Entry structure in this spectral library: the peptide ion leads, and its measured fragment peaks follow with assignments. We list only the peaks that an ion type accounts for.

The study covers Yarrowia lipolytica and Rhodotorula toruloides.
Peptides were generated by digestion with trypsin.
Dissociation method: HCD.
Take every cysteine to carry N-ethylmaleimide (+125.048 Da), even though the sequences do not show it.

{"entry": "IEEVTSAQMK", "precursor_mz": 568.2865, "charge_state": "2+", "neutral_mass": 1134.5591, "mz": [893.440,665.329,243.134,215.139,1022.481,764.398,372.177,564.282,875.430,477.250,1004.468,259.093,278.153,406.212,147.113,201.124,358.161,471.245,389.186,443.249,183.113,129.102,241.082,333.169,287.134,340.151,647.320], "h": [100,62,62,60,36,35,23,21,10,10,7,7,6,5,5,5,4,4,4,4,3,3,2,2,2,2,2], "annotation": ["y8","y6","b2","a2","y9","y7","b3","y5","y8-H2O","y4","y9-H2O","EE internal","y2","y3","y1","VT internal","EEV internal","b4","y3-NH3","a4","VT-H2O internal","y1-H2O","EE-H2O internal","y6²⁺","SAQ internal","EEV-H2O internal","y6-H2O"]}
Estimated probability: 99%

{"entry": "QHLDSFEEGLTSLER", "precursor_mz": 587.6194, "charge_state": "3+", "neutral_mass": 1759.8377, "mz": [605.324,775.428,504.277,1043.442,120.080,904.472,857.374,728.335,379.213,710.323,718.411,417.245,522.225,1026.419,1025.429,304.162,840.351,839.366,581.272,493.712,175.118,886.453,1156.527,477.205,266.123,513.217], "h": [100,52,47,35,32,24,19,19,16,12,12,11,11,11,10,10,10,9,9,8,8,8,8,7,7,7], "annotation": ["y5","y7","y4","b9","imm F","y8","b7","b6","b3","b6-H2O","y6","y3","b9²⁺","b9-NH3","b9-H2O","y2","b7-NH3","b7-H2O","b5","b8²⁺","y1","y8-H2O","b10","b4-NH3","b2","b9-H2O²⁺"]}
Estimated probability: 99%

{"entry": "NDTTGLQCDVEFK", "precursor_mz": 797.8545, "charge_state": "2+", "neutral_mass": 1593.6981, "mz": [1163.539,1264.587,993.434,230.076,865.374,294.180,1106.517,1365.634,976.409,414.160,331.124,313.112,423.223,147.112,202.081,405.212,522.290,975.427,637.320], "h": [100,72,56,49,42,30,29,27,24,19,16,15,14,14,14,13,12,12,10], "annotation": ["y9","y10","y7","b2","y6","y2","y8","y11","y7-NH3","b4-H2O","b3","b3-H2O","y3","y1","a2","y3-H2O","y4","y7-H2O","y5"]}
Estimated probability: 99%

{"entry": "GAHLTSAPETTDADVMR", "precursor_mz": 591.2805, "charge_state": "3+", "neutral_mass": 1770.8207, "mz": [706.318,638.325,620.314,807.366,908.414,558.752,405.227,567.759,864.418,227.102,266.124,520.254,1037.456,1019.446,585.277,379.208,368.193,480.255,310.139,524.756,175.118,567.287,199.107,474.232,610.331,359.186,328.150,306.158,549.280,110.070,217.081,947.453], "h": [100,83,73,68,68,44,36,34,32,30,30,28,24,20,19,18,17,15,13,13,12,12,11,11,11,10,10,10,10,9,9,8], "annotation": ["y6","b7","b7-H2O","y7","y8","y10-H2O²⁺","y3","y10²⁺","b9","PE internal","b3","y4","y9","y9-H2O","parent-H2O³⁺","b4","b8²⁺","b5","PET-H2O internal","b11-H2O²⁺","y1","b6","PE-CO internal","b10-H2O²⁺","a7","b8-H2O²⁺","PET internal","y2","b6-H2O","imm H","TD internal","b10-H2O"]}
Estimated probability: 99%

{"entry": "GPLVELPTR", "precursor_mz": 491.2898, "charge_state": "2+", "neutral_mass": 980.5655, "mz": [615.346,714.413,827.497,155.081,268.166,486.304,127.086,339.239,373.220,367.234,462.780,240.171,482.285,496.276,183.149,356.193,597.335,609.360,175.119,185.165,468.283,581.367,211.144,482.778,250.155,213.160,310.213,342.203], "h": [100,79,40,39,39,32,27,23,23,10,10,9,5,4,4,4,3,3,3,3,3,2,2,2,2,2,1,1], "annotation": ["y5","y6","y7","b2","b3","y4","a2","a4","y3","b4","y8²⁺","a3","parent-H2O²⁺","b5","PL-CO internal","y3-NH3","y5-H2O","b6","y1","LV-CO internal","a5","a6","PL internal","parent-NH3²⁺","b3-H2O","LV internal","PLV internal","LVE internal"]}
Estimated probability: 99%

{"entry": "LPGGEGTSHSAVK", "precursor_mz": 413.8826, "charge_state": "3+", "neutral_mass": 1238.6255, "mz": [376.187,515.251,563.778,147.112,786.410,486.742,404.251,130.086,129.102,506.249,628.343,1029.490,554.771,449.221,393.708,155.081,341.145,110.071,541.310,972.470,271.159,183.150,729.386,246.182], "h": [100,40,28,17,13,12,12,9,9,9,9,8,7,6,6,6,5,5,5,5,4,4,4,4], "annotation": ["y12³⁺","y11²⁺","y12²⁺","y1","y8","y10²⁺","y4","y1-NH3","y1-H2O","y11-H2O²⁺","y6","y11","y12-H2O²⁺","y9-H2O²⁺","y8²⁺","PG internal","PGGE internal","imm H","y5","y10","y5²⁺","a2","y7","y2"]}
Estimated probability: 99%